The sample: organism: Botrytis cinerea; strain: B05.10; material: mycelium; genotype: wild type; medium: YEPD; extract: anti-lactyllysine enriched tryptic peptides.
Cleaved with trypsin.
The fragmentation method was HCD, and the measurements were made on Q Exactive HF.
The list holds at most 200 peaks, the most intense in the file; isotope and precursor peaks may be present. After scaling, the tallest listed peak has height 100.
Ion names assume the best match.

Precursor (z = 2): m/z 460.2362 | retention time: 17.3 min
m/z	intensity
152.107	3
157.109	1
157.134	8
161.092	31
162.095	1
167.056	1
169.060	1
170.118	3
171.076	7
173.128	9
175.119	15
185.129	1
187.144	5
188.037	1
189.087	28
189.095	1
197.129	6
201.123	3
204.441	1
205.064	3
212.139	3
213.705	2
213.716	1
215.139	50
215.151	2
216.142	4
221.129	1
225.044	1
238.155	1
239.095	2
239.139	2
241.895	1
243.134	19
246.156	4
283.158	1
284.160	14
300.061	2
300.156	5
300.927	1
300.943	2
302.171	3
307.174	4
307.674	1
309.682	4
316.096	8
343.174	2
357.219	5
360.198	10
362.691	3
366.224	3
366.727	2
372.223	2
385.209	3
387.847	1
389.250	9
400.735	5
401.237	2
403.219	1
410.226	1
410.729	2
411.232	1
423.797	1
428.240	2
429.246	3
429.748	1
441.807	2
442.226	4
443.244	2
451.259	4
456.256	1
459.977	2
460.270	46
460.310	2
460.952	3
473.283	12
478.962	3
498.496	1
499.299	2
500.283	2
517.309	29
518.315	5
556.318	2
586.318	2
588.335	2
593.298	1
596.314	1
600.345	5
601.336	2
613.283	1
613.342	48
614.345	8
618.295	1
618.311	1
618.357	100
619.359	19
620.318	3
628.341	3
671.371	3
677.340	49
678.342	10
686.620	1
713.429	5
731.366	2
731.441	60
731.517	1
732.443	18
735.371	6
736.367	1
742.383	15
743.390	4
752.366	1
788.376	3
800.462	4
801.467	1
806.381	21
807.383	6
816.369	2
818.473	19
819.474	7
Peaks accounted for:
  175.119 y1 +R
  246.156 y2 +A
  360.198 y3 +N
  473.283 y4 +L
  620.318 y5 +M(+15.99)
  677.340 y6 +G
  806.381 y7 +E
  243.134 b2 +LE
  300.156 b3 +G
  157.109 y1-H2O
  343.174 y3-NH3
  456.256 y4-NH3
  556.318 y5-CH4SO
  613.342 y6-CH4SO
  742.383 y7-CH4SO
  788.376 y7-H2O
  215.139 a2
  428.240 precursor-CH4SO++
  216.142 a2 isotope
  614.345 y6-CH4SO isotope
  678.342 y6 isotope
  743.390 y7-CH4SO isotope
  807.383 y7 isotope
Putative peptide: LEGM(+15.99)LNAR (99%)
Chemical formula: C37H66N12O13S | Mass error: -1.6 ppm | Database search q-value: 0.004 | Order taken from the database: none